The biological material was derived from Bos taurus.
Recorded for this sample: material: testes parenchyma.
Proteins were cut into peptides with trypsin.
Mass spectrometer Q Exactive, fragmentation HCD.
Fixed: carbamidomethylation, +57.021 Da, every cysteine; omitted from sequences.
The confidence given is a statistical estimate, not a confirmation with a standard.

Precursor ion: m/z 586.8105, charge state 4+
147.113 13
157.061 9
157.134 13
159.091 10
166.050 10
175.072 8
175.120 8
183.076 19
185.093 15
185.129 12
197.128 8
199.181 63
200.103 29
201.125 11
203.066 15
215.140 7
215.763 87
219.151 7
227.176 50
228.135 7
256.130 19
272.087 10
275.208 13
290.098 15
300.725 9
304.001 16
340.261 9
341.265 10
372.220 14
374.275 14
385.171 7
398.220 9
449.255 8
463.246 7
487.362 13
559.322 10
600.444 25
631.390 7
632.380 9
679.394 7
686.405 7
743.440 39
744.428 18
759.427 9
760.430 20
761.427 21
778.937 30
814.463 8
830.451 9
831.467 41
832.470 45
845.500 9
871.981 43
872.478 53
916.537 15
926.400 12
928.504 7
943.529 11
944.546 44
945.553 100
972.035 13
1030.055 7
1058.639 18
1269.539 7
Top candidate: AQSDSIWGEHEIDYILLVKK
Probability correct: 99%
Modifications: none | Molecular formula: C107H166N26O33 | Calculated monoisotopic mass: 2343.2111 Da | Error: +0.8 ppm | Intensity explained: 24% | Bond coverage: 10 of 19 | Source protein: Isopentenyl-diphosphate Delta-isomerase 1 (IDI1, Q1LZ95) | Neutral mass: 2343.213 Da | Stretches of unproven order: A1-Q2, S3-D4, G8-I15
What each peak is:
| m/z | ion |
|---|---|
| 147.113 | y1 |
| 275.208 | y2 |
| 374.275 | y3 |
| 487.362 | y4 |
| 600.444 | y5 |
| 300.725 | y5²⁺ |
| 778.937 | y13²⁺ |
| 871.981 | y14²⁺ |
| 928.504 | y15²⁺ |
| 972.035 | y16²⁺ |
| 200.103 | b2 |
| 183.076 | b2-NH3 |
| 159.091 | W immonium |
| 872.478 | y14²⁺ iso1 |